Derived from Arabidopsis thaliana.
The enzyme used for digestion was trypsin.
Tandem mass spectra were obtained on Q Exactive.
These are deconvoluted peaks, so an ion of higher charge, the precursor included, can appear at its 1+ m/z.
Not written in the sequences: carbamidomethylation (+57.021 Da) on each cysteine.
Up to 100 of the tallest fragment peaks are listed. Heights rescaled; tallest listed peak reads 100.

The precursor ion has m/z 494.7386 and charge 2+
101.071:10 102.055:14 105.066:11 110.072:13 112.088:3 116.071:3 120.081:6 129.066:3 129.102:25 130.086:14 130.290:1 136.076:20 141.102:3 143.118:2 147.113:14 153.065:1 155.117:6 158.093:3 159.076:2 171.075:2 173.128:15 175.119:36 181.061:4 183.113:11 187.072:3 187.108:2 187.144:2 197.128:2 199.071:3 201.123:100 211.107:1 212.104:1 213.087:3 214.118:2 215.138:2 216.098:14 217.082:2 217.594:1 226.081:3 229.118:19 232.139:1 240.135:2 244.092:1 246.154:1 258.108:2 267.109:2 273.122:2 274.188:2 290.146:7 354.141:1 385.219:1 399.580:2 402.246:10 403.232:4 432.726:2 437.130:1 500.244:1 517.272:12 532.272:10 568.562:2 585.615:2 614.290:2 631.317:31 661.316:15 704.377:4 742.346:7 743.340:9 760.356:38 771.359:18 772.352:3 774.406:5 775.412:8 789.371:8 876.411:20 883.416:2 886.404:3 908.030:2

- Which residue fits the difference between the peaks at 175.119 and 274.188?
  Gap of 99.069 observed, consistent with residue mass 99.068 for valine (V).

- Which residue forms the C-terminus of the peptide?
  R = arginine.

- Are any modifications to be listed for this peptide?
  None.

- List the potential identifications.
  DLENDQVR (confidence 99%)

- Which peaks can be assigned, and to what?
    201.123 a2
  760.356 y6
  175.119 y1
  631.317 y5
  229.118 b2
  216.098 internal-EN-CO
  102.055 immonium E
  517.272 y4
  402.246 y3
  101.071 immonium Q
  743.340 y6-NH3
  742.346 y6-H2O
  112.088 immonium R-NH3
  226.081 internal-EN-H2O
  158.093 y1-NH3
  274.188 y2
  614.290 y5-NH3
  385.219 y3-NH3
  500.244 y4-NH3
  211.107 b2-H2O
  244.092 internal-EN

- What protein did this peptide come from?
  Proline--tRNA ligase, cytoplasmic (At3g62120, Q9M1R2), residues 400 to 407; the same sequence is also encoded elsewhere (other genes: 3).

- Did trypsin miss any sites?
  No site was missed.

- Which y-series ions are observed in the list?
  y1, y2, y3, y4, y5 and y6.

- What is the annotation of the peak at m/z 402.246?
  Assignment for m/z 402.246: y3, i.e. the last 3 residues (QVR), charge 1+.